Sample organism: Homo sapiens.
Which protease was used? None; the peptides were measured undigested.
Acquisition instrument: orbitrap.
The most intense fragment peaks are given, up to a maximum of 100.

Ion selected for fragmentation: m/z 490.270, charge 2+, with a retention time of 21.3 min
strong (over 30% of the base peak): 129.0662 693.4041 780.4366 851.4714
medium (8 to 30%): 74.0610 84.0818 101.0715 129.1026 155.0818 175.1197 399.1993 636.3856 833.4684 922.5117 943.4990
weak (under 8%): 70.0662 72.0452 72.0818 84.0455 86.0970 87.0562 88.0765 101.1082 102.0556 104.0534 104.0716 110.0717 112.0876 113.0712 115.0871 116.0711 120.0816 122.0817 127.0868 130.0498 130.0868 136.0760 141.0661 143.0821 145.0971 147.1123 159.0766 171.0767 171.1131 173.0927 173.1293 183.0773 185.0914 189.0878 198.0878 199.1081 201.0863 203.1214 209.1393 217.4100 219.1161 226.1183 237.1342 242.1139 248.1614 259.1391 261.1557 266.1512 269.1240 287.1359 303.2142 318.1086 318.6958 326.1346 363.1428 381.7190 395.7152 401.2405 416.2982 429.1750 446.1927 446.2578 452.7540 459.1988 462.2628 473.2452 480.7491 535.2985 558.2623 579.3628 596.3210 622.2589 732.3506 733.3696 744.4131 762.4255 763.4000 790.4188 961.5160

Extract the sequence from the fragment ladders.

Precursor m/z = 490.270, charge = 2+, neutral mass = 978.525 Da.

y ladder from the C-terminus, baseline water + proton = 19.018:
y1 175.1197: +156.1019 = R
y2 303.2142: +128.0945 = K
y3 416.2982: +113.0840 = L/I
y4 579.3628: +163.0646 = Y
y5 636.3856: +57.0228 = G
y6 693.4041: +57.0185 = G
y7 780.4366: +87.0325 = S
y8 851.4714: +71.0348 = A
y9 922.5117: +71.0403 = A
The gap from the last y ion to the whole peptide (MH+) is 57.02, which corresponds to G

b-ion series, N-terminus onward, starting at 1.007 (a proton):
b(n) 129.0662: +128.0589 = a gap that could be Q, or A + G
b(n) 287.1359: +158.0697 = a gap that could be A + S, or G + T

Matched to GAASGGYIKR, 978.525 Da calc. The mass differences alone cannot distinguish L from I.

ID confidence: firm, 99%
Ion assignments:
y1	175.1197
y2	303.2142
y3	416.2982
y4	579.3628
y5	636.3856
y5++	318.6958
y6	693.4041
y7	780.4366
y8	851.4714
y9	922.5117
b2	129.0662
b4	287.1359
y7-H2O	762.4255
y7-H2O++	381.7190
y8-H2O	833.4684
y9-H2O++	452.7540
b4-H2O	269.1240
a2	101.0715
a4	259.1391
internal AA-CO	115.0871
internal AS-H2O	141.0661
internal AA	143.0821
internal AS	159.0766
K-NH3 immonium	84.0818
L/I immonium	86.0970
K immonium	101.1082
R-NH3 immonium	112.0876
Y immonium	136.0760